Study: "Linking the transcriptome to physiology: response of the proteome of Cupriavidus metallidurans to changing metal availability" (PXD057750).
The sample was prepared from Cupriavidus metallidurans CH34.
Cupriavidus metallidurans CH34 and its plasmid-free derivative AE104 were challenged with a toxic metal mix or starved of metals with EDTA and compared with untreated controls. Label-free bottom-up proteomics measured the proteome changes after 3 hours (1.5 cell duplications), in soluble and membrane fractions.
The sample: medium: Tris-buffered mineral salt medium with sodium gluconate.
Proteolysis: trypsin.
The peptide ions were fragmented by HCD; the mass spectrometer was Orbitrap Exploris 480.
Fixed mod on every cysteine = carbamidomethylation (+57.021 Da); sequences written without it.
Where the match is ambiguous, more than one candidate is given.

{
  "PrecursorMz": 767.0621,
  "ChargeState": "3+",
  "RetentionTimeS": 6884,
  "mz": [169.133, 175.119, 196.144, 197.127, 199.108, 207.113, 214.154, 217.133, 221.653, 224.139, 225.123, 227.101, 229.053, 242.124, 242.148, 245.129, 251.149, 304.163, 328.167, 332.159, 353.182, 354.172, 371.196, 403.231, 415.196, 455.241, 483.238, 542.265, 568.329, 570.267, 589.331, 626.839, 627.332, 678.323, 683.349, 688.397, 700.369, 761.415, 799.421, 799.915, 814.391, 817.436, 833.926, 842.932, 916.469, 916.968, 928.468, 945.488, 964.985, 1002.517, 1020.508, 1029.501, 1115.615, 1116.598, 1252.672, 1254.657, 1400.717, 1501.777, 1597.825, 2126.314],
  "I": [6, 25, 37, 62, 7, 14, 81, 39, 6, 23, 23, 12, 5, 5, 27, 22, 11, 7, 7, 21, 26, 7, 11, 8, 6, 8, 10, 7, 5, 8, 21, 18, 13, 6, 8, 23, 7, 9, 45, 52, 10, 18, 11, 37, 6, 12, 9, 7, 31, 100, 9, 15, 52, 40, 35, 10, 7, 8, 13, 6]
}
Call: QIEPFSPTFHLGQEVSVVER [99%]
PTMs: none
Formula: C104H159N27O32
Calculated monoisotopic mass: 2298.1644 Da
Precursor mass error: +0.0 ppm
Matched intensity: 71%
Measured neutral mass: 2298.164 Da
Order not shown by the fragments: Q1-I2, P7-T8, S16-V17
Annotated peaks: 175.119 = y1, 304.163 = y2, 403.231 = y3, 589.331 = y5, 688.397 = y6, 817.436 = y7, 945.488 = y8, 1002.517 = y9, 1115.615 = y10, 1252.672 = y11, 626.839 = y11^2, 700.369 = y12^2, 1597.825 = y14, 799.421 = y14^2, 842.932 = y15^2, 916.469 = y16^2, 964.985 = y17^2, 1029.501 = y18^2, 242.148 = b2, 371.196 = b3, 928.468 = y8-NH3, 833.926 = y15-H2O^2, 1020.508 = y18-H2O^2, 224.139 = b2-H2O, 225.123 = b2-NH3, 353.182 = b3-H2O, 354.172 = b3-NH3, 214.154 = a2, 199.108 = int. PT, 217.133 = int. PF-CO, 227.101 = int. EP, 245.129 = int. PF, 251.149 = int. HL, 332.159 = int. PFS, 455.241 = int. FHLG, 483.238 = int. PTFH, 916.968 = y16^2 13C